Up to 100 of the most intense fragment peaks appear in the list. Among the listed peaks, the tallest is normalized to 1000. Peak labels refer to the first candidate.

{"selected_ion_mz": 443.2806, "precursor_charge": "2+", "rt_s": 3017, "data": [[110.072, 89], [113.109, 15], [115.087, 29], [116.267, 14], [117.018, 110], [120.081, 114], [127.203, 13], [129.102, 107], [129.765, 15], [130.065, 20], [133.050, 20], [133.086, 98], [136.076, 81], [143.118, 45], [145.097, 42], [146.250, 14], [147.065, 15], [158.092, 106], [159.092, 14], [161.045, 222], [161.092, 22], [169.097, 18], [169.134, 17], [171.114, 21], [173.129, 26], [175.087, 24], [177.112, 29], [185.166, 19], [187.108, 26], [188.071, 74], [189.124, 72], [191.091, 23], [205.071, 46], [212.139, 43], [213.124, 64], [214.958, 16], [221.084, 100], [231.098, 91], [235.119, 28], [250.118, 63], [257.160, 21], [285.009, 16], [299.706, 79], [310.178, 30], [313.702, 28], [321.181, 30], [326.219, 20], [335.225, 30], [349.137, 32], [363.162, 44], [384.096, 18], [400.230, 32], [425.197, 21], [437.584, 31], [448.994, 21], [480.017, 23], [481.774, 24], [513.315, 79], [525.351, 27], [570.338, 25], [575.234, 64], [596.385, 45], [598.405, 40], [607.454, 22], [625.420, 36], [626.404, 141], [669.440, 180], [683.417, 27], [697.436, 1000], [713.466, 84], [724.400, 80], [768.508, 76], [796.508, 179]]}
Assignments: 145.097 (a2), 171.114 (y2-H2O), 189.124 (y2), 257.160 (b5(2+)), 313.702 (b6(2+)), 400.230 (b4), 513.315 (b5), 598.405 (a6), 626.404 (b6), 669.440 (a7), 697.436 (b7), 713.466 (y7), 768.508 (a8), 796.508 (b8)
Candidates, best first:
1. TAARIIAVA, probability 0.95
Modified residues: none
Calculated monoisotopic mass: 884.5444 Da
Bond coverage: 6 of 8
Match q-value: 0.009
Observed mass: 884.547 Da
Residues whose order the peaks leave open: T1-A2, A3-R4

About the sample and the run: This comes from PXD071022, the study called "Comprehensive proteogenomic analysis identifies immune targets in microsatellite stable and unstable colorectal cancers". Sample from Homo sapiens. Conditions of this sample: material: primary tumor tissue (colon); clinical group: colorectal adenocarcinoma; extract: HLA class I peptides (W6/32 immunoprecipitation). These peptides were analyzed without prior protease digestion. Instrument for these spectra: Orbitrap Ascend.